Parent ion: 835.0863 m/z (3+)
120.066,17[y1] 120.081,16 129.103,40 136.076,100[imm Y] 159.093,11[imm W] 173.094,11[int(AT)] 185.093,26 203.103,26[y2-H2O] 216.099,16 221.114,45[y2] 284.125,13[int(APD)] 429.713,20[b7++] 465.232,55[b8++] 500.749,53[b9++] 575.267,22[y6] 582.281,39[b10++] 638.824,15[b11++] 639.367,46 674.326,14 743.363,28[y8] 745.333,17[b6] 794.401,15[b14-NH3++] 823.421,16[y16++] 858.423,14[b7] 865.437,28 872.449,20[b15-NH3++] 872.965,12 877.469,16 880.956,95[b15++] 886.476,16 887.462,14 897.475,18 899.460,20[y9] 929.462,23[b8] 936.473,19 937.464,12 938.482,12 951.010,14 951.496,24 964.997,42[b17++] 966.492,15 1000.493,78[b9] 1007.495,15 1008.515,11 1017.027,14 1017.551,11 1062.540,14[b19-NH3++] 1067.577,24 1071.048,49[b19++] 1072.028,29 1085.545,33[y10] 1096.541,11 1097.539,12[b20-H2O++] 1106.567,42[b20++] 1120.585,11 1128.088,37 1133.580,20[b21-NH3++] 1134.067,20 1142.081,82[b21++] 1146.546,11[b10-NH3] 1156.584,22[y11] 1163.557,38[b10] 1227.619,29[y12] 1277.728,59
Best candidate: QREMEALAAYLAAWRPAPDAATT
Certainty: 0.99
Modifications: none
Intensity explained: 66%
Cleavages seen: 15 of 22
Protein's organism: Nitratidesulfovibrio vulgaris
Observed mass: 2502.237 Da
Stretches of unproven order: Q1-A6, P16-A17, P18-D19

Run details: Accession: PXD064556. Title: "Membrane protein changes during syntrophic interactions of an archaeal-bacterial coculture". Species in the dataset: Nitratidesulfovibrio vulgaris str. Hildenborough and Methanococcus maripaludis S2. Sample conditions: material: whole cells; medium: CCMA medium, anaerobic, 37 °C; time: stationary phase. The protein sample was treated with trypsin for digestion. Tandem mass spectra were obtained on Orbitrap Exploris 480 by means of HCD fragmentation.